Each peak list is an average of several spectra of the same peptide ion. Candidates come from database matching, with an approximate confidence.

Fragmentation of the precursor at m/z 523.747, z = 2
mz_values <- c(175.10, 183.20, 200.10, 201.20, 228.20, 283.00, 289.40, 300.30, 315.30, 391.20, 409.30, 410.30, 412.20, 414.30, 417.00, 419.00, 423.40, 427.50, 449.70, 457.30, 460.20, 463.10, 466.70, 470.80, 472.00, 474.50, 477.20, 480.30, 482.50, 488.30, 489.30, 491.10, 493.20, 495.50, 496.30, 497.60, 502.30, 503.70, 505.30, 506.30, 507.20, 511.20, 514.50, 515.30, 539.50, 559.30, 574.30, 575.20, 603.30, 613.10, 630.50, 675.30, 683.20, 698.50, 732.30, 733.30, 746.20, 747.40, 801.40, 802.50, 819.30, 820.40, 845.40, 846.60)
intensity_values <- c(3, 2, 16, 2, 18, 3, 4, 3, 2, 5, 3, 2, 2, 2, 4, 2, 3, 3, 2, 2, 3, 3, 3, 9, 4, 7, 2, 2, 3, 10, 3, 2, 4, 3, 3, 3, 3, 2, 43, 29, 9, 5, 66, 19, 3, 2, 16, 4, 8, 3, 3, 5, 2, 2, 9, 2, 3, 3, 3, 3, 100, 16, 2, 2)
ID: NISEDAQNR (0.99)
Mods: none
Elemental formula: C40H67N15O18
Theoretical neutral mass: 1045.4789 Da
Explained intensity: 50%
From protein: Transcription initiation factor TFIID subunit 4 (taf4, Q9P7S4)
Protein's organism: Schizosaccharomyces pombe
What each peak is: 819.30 y7, 514.50 precursor-H2O 2+, 228.20 b2, 200.10 a2, 820.40 y7 iso1, 488.30 y4, 732.30 y6, 603.30 y5, 801.40 y7-H2O, 175.10 y1, 489.30 y4 iso1, 559.30 b5, 315.30 b3, 733.30 y6 iso1

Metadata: Origin (species): Schizosaccharomyces pombe. Ion dissociation was performed by CID. Fragments were measured at unit resolution, so match them within 0.5 m/z.